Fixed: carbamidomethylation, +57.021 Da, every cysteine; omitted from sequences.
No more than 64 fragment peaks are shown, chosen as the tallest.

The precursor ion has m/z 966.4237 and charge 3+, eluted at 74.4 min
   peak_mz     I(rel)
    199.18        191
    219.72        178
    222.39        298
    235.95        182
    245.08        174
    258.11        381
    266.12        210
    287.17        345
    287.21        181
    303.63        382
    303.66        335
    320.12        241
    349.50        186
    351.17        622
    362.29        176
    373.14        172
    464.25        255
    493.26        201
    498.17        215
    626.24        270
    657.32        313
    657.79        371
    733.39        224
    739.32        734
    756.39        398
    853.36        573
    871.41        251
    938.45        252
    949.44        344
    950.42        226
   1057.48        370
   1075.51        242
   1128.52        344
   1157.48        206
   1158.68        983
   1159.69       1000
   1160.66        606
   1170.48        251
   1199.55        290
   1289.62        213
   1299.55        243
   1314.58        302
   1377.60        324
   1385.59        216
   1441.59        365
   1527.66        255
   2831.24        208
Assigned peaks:
258.11,ADA internal
287.17,y(3)-CH4SO+
351.17,y(3)+
373.14,DADA internal
464.25,y(4)+
657.32,b(5)+
657.79,b(12)++
756.39,b(6)+
871.41,b(7)+
1057.48,b(9)+
1128.52,b(10)+
1170.48,y(10)+
1199.55,b(11)+
1299.55,y(11)+
1314.58,b(12)+
1385.59,b(13)+
1441.59,y(13)+
Assignment: LREEEVDADAADAAAAEEEDGEFLGM[+15.9949]K
Estimated confidence: 99%
Elemental formula: C119H185N31O51S | Calculated monoisotopic mass: 2896.2556 Da | Bonds covered: 13 of 26 | Observed mass: 2896.249 Da | Order not fixed by the main ion series: L1-E5, A8-D9, E18-F23, G25-K27

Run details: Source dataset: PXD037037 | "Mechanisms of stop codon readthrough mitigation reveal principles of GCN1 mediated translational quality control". Organisms in this study: Caenorhabditis elegans and Homo sapiens. Cleavage enzyme: trypsin. Instrument: Q Exactive HF; fragmentation: HCD.